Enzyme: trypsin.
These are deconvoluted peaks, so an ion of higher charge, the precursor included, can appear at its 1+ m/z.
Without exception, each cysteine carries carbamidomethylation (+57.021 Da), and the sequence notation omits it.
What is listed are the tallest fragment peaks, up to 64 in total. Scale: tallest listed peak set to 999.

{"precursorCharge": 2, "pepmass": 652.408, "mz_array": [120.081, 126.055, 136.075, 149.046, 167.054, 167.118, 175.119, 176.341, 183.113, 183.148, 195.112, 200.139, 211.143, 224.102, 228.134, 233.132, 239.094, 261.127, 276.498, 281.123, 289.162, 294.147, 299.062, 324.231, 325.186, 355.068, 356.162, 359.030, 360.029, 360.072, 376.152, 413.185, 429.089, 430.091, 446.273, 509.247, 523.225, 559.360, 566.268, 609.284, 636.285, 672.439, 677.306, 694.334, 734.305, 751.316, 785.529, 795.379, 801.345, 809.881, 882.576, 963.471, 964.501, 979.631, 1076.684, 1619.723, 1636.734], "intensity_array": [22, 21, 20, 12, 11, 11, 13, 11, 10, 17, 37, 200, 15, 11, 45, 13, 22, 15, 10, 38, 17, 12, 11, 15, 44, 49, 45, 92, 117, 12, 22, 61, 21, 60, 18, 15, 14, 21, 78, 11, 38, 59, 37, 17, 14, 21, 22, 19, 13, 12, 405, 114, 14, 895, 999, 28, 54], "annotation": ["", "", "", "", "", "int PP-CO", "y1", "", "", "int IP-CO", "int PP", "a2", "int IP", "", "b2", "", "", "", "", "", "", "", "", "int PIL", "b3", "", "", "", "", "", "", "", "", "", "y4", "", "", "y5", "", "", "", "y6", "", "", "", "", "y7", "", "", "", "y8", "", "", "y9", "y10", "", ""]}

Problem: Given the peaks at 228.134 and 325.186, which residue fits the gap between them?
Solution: The gap amounts to 97.052; the matching residue is proline (P) at residue mass 97.053.

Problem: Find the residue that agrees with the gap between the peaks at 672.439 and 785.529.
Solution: It works out to 113.090, which fits leucine or isoleucine (L/I) (residue mass 113.084).

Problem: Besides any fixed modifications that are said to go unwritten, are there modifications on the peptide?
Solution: No modification to report.

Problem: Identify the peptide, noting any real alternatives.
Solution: NIPPPILITVAR
Match probability: 0.99

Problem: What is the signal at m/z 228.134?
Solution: m/z 228.134 represents b2, namely the first 2 residues (NI), charge 1+.